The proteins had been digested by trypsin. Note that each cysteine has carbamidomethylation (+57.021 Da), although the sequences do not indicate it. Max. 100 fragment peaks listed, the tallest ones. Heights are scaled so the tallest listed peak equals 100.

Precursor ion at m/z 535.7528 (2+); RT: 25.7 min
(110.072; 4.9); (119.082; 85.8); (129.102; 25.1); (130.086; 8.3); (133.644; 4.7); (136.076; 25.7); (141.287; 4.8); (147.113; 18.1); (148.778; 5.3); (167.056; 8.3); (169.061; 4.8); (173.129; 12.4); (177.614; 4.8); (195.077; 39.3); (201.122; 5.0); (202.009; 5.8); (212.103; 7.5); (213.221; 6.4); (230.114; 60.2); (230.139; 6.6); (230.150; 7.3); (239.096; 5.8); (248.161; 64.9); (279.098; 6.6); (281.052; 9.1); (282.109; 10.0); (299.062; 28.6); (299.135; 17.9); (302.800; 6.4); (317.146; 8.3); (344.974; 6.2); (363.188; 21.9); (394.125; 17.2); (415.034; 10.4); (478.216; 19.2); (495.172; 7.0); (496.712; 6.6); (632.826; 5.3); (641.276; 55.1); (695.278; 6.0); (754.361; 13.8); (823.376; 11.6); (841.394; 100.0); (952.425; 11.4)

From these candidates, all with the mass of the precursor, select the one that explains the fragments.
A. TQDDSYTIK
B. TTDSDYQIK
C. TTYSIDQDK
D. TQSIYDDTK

It is D, TQSIYDDTK.

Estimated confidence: confident
Annotated peaks:
y1-H2O+: 129.102
y1-NH3+: 130.086
imm(Y): 136.076
y1+: 147.113
SI-CO internal: 173.129
SI internal: 201.122
b2-H2O+: 212.103
b2+: 230.114
y2-H2O+: 230.150
y2+: 248.161
YD internal: 279.098
b3-H2O+: 299.135
b3+: 317.146
y3+: 363.188
YDD internal: 394.125
y4+: 478.216
YDDT internal: 495.172
y5+: 641.276
y6+: 754.361
y7-H2O+: 823.376
y7+: 841.394
y8-NH3+: 952.425